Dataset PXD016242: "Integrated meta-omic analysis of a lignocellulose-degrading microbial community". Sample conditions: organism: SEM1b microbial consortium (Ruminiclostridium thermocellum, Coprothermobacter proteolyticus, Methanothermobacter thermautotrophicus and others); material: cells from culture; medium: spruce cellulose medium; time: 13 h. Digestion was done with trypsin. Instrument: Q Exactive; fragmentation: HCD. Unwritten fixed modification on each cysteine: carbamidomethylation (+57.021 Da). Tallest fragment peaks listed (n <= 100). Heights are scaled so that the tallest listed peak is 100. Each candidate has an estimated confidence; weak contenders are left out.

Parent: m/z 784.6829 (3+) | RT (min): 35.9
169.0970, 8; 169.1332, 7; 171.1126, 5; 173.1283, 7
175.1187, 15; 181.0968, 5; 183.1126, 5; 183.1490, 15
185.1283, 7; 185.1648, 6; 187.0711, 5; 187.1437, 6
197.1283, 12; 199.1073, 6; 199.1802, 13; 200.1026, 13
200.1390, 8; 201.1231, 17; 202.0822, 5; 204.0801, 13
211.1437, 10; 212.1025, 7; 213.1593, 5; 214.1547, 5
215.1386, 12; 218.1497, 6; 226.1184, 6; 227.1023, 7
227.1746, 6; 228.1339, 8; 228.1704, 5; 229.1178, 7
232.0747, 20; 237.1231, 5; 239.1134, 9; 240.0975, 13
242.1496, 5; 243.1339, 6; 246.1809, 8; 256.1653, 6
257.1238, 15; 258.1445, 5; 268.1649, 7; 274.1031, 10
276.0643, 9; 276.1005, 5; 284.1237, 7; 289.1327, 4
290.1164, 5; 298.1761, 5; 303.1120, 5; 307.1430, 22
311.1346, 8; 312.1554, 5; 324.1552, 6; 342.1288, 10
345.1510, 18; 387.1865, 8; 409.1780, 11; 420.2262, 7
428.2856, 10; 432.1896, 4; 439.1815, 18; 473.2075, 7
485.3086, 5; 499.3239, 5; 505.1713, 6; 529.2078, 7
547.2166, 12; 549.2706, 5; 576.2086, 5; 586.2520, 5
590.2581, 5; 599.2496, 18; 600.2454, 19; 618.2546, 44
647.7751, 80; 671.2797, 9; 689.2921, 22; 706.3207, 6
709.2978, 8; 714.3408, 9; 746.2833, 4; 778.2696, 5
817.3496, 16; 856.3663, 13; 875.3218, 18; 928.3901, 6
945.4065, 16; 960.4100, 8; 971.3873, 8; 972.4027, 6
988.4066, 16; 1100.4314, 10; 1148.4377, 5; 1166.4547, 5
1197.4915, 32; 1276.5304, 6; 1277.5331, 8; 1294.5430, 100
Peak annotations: 173.13 [int LS-CO], 183.11 [int LS-H2O], 183.15 [int LP-CO], 185.13 [int AL], 187.07 [int DA], 199.11 [int PE-CO], 200.10 [int AQ], 201.12 [int LS], 204.08 [a2], 211.14 [int LP], 214.15 [int QL-CO], 215.14 [int EL-CO], 227.10 [int PE], 232.07 [b2], 242.15 [int QL], 243.13 [int EL], 257.12 [int QQ], 274.10 [int SDA], 289.13 [y2-H2O], 290.12 [y2-NH3], 307.14 [y2], 324.16 [int PPE], 342.13 [int PED], 387.19 [int ALSD], 420.23 [y3], 432.19 [b4], 439.18 [int PPED], 529.21 [b5-H2O], 547.22 [b5], 549.27 [y4], 586.25 [int PPEDF], 590.26 [a6], 599.25 [y9^2], 600.25 [b6-H2O], 618.25 [b6], 647.78 [y10^2], 671.28 [b7-H2O], 689.29 [b7], 709.30 [y5], 746.28 [int PPEDFC], 778.27 [int PEDFCE], 817.35 [b8], 856.37 [y6], 928.39 [b9-NH3], 945.41 [b9], 971.39 [y7], 1100.43 [y8], 1197.49 [y9], 1276.53 [y10-H2O], 1277.53 [y10-H2O iso1], 1294.54 [y10]
Interpretation: CALSDAAQQLPPEDFCELCK - secure
Monoisotopic mass: 2351.0232 Da
Precursor error: +1.6 ppm
Matched intensity: 65%
Protein's organism: Acetivibrio thermocellus
Measured neutral mass: 2351.027 Da